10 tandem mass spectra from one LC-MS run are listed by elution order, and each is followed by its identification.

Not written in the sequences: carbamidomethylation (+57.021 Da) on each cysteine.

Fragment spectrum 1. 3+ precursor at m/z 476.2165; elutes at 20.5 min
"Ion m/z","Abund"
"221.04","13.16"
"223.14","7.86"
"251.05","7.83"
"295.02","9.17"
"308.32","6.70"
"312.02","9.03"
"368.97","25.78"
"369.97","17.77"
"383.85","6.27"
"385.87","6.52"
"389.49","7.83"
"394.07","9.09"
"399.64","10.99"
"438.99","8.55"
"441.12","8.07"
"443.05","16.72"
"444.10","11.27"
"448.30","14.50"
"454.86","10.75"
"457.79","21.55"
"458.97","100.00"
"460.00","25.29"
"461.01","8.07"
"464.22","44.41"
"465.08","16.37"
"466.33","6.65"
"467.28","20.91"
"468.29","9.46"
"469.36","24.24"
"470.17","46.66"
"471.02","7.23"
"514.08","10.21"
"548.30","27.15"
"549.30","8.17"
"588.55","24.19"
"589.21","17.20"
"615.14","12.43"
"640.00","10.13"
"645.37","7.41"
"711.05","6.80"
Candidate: HIGGCDATTAMHR (prob. 99%)
Share of listed intensity explained: 29%
Bonds covered: 8 of 12
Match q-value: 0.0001
Observed mass: 1425.628 Da
Fragment assignments: 223.14 is a2, 251.05 is b2, 295.02 is y2-NH3, 312.02 is y2, 394.07 is y7++, 443.05 is y3, 448.30 is b9-H2O++, 470.17 is prec-H2O+++, 514.08 is y4, 588.55 is y11++, 615.14 is y5, 640.00 is b6, 645.37 is y12++, 711.05 is b7

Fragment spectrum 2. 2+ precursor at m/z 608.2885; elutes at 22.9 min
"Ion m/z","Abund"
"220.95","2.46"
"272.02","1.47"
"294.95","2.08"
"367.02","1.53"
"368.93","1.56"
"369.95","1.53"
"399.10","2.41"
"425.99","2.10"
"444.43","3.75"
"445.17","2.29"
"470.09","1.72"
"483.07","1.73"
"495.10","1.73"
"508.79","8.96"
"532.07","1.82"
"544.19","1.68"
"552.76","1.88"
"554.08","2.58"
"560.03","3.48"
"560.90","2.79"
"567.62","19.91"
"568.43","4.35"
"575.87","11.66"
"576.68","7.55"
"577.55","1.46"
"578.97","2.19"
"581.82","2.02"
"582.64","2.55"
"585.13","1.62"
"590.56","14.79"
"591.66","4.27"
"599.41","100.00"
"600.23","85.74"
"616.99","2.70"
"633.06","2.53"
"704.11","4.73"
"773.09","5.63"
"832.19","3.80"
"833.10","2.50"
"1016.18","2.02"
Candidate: QAGWGVM(ox)ASHR (prob. 99%)
Share of listed intensity explained: 38%
Bonds covered: 5 of 10
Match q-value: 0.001
Observed mass: 1214.562 Da
Fragment assignments: 294.95 is y2-NH3, 399.10 is y3, 425.99 is b4-NH3, 470.09 is y4, 508.79 is y9++, 599.41 is prec-H2O++, 616.99 is y5, 773.09 is y7, 1016.18 is y9

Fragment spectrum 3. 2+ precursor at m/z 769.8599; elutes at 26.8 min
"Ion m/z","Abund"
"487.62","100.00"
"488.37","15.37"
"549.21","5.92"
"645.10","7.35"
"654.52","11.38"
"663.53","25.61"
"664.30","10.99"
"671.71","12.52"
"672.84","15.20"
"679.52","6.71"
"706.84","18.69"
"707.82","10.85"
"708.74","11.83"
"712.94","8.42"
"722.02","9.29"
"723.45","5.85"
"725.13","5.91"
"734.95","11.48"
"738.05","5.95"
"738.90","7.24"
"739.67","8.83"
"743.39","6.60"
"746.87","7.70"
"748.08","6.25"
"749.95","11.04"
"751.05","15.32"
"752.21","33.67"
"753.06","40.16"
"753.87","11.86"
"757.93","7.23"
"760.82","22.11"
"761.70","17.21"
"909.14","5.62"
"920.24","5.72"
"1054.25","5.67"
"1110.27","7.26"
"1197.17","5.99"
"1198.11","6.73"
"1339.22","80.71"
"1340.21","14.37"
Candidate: NVQSGSSTASAMGDVK (prob. 90%)
Share of listed intensity explained: 13%
Bonds covered: 3 of 15
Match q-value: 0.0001
Observed mass: 1537.705 Da
Fragment assignments: 549.21 is y5, 654.52 is y14-H2O++, 663.53 is y14++, 712.94 is y15++, 743.39 is b8-H2O, 760.82 is prec-H2O++

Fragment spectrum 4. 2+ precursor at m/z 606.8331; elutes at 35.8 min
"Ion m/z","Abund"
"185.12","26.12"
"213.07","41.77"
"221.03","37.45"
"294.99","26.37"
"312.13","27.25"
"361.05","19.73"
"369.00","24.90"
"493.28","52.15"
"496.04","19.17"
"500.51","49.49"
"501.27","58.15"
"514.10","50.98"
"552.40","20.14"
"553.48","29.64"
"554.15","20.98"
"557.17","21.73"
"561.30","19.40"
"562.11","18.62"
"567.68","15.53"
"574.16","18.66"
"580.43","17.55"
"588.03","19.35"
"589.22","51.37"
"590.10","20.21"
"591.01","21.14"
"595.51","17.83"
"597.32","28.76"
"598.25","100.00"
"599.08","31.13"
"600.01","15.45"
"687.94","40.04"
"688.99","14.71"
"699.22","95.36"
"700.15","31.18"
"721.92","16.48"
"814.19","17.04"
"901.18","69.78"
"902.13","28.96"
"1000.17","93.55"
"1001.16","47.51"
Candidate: VIVSDPQIDAR (prob. 99%)
Share of listed intensity explained: 46%
Bonds covered: 6 of 10
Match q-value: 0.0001
Observed mass: 1211.652 Da
Fragment assignments: 185.12 is a2, 213.07 is b2, 312.13 is b3, 361.05 is y3, 496.04 is b5-H2O, 500.51 is y9++, 514.10 is b5, 557.17 is y10++, 699.22 is y6, 700.15 is y6 isotope, 814.19 is y7, 901.18 is y8, 902.13 is y8 isotope, 1000.17 is y9, 1001.16 is y9 isotope

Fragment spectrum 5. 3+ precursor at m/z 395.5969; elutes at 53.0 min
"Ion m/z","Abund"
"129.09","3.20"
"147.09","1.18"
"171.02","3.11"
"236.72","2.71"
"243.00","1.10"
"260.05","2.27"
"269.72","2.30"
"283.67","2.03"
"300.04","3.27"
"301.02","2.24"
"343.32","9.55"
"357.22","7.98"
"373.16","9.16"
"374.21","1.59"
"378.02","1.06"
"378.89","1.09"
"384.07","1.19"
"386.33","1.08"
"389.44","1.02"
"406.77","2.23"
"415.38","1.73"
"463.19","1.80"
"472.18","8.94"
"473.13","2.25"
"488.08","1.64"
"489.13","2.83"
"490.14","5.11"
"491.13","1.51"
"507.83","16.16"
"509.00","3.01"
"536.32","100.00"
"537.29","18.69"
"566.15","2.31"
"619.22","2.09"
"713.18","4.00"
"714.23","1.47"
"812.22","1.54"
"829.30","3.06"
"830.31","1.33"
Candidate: LGGKPLFVLIK (prob. 99%)
Share of listed intensity explained: 71%
Bonds covered: 7 of 10
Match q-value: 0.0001
Observed mass: 1183.769 Da
Fragment assignments: 171.02 is b2, 236.72 is y4++, 260.05 is y2, 283.67 is b6++, 357.22 is b7++, 373.16 is y3, 374.21 is y3 isotope, 472.18 is y4, 473.13 is y4 isotope, 507.83 is y9++, 536.32 is y10++, 566.15 is b6, 619.22 is y5, 713.18 is b7, 714.23 is b7 isotope, 829.30 is y7, 830.31 is y7 isotope

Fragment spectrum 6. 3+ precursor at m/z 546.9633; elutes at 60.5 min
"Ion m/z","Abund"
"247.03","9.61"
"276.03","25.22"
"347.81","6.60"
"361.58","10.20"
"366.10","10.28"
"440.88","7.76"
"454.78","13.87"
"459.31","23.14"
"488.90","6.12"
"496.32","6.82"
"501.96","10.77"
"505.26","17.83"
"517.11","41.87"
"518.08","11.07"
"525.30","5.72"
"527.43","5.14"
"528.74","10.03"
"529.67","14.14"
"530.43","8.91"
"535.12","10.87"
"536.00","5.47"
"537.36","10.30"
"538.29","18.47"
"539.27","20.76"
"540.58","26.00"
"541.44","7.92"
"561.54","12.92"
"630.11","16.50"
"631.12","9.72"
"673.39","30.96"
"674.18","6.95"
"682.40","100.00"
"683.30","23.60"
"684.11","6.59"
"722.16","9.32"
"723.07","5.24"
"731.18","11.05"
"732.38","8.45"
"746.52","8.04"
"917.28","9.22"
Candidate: FQPHLVWTLDQVR (prob. 99%)
Share of listed intensity explained: 60%
Bonds covered: 6 of 12
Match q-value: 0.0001
Observed mass: 1637.868 Da
Fragment assignments: 276.03 is b2, 361.58 is b6++, 366.10 is y6++, 454.78 is b7++, 459.31 is y7++, 496.32 is b8-H2O++, 505.26 is b8++, 517.11 is y4, 518.08 is y4 isotope, 561.54 is b9++, 630.11 is y5, 673.39 is y11-H2O++, 682.40 is y11++, 722.16 is b6, 723.07 is b6 isotope, 731.18 is y6, 746.52 is y12++, 917.28 is y7

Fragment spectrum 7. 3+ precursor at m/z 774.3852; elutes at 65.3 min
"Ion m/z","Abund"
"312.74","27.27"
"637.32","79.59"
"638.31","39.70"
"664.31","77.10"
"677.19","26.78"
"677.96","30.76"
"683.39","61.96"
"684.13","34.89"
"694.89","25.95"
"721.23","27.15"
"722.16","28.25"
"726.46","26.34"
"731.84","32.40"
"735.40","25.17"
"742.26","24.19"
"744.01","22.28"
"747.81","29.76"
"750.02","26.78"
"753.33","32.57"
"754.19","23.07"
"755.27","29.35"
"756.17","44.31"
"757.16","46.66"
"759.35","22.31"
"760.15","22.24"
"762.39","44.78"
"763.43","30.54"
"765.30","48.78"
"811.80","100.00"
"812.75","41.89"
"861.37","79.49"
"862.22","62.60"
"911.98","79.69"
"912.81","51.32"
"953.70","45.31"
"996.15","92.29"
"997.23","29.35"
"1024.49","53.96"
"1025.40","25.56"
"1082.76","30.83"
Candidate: TGDGPATVCLSGFTAFDVPRPR (prob. 90%)
Share of listed intensity explained: 28%
Bonds covered: 7 of 21
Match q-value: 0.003
Observed mass: 2320.134 Da
Fragment assignments: 312.74 is y5++, 731.84 is y13++, 811.80 is y14++, 861.37 is y15++, 911.98 is y16++, 996.15 is y18++, 1024.49 is y19++

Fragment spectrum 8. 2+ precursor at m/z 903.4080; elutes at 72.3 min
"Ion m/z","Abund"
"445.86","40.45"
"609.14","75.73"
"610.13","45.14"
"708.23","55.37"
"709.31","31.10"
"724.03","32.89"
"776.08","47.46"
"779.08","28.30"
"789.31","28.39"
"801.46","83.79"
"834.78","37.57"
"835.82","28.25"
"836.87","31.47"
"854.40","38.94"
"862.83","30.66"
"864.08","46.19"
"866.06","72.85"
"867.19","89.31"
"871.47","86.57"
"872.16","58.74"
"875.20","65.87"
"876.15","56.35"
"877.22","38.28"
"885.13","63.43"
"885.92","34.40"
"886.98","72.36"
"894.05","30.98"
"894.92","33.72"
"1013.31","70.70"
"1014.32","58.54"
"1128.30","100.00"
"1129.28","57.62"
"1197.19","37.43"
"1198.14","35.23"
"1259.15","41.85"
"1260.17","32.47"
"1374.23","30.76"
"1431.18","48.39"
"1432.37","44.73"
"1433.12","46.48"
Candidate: GM(ox)GLGDMDFSAVYEAVK (prob. 95%)
Share of listed intensity explained: 42%
Bonds covered: 10 of 16
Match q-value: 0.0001
Observed mass: 1804.801 Da
Fragment assignments: 445.86 is y4, 609.14 is y5, 708.23 is y6, 709.31 is y6 isotope, 779.08 is y7, 866.06 is y8, 894.05 is prec-H2O++, 1013.31 is y9, 1128.30 is y10, 1129.28 is y10 isotope, 1197.19 is b12, 1198.14 is b12 isotope, 1259.15 is y11, 1260.17 is y11 isotope, 1374.23 is y12, 1431.18 is y13, 1432.37 is y13 isotope

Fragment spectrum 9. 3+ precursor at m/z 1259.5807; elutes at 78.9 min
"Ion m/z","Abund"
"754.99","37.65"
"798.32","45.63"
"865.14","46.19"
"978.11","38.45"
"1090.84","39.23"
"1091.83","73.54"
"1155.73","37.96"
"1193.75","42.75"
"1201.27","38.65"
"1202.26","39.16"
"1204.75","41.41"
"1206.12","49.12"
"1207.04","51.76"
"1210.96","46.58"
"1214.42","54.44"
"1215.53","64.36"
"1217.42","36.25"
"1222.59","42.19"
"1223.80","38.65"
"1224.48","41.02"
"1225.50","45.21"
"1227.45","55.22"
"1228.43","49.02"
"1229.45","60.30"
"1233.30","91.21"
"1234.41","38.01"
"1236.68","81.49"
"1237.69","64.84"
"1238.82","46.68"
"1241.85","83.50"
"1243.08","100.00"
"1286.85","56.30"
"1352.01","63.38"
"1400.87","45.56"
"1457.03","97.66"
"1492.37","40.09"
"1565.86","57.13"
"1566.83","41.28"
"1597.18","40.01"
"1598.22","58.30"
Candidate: LCHM(ox)TLSHDNTGPDPSWDVEYVEVIAFTDNAVK (prob. 90%)
Share of listed intensity explained: 21%
Bonds covered: 7 of 32
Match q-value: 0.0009
Observed mass: 3775.720 Da
Fragment assignments: 1090.84 is b19++, 1091.83 is y19++, 1207.04 is y11, 1236.68 is b21++, 1457.03 is b25++, 1492.37 is b26++, 1565.86 is b27++

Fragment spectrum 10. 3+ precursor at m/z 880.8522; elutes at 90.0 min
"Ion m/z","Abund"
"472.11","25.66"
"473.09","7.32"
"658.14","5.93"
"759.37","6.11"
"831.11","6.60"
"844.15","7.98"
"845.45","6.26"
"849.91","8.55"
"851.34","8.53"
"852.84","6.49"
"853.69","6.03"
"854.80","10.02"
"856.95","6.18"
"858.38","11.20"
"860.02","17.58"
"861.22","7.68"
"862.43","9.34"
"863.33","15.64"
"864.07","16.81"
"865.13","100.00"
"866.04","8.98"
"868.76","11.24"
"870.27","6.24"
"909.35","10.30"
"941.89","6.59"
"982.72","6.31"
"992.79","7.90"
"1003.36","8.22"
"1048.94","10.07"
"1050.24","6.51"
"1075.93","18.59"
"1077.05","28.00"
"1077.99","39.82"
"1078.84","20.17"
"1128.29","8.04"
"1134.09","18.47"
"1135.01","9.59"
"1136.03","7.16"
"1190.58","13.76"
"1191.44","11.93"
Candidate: FLILGGGSLLAYVSATAPPDVLPIKK (prob. 90%)
Share of listed intensity explained: 20%
Bonds covered: 7 of 25
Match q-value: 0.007
Observed mass: 2639.535 Da
Fragment assignments: 658.14 is b7, 858.38 is b9, 909.35 is y8, 1048.94 is y21++, 1077.99 is y22++, 1134.09 is y23++, 1190.58 is y24++

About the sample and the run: Digestion of the proteins employed trypsin. Spectra were acquired by CID fragmentation. Fragment masses are of low resolution, good to about 0.5 m/z.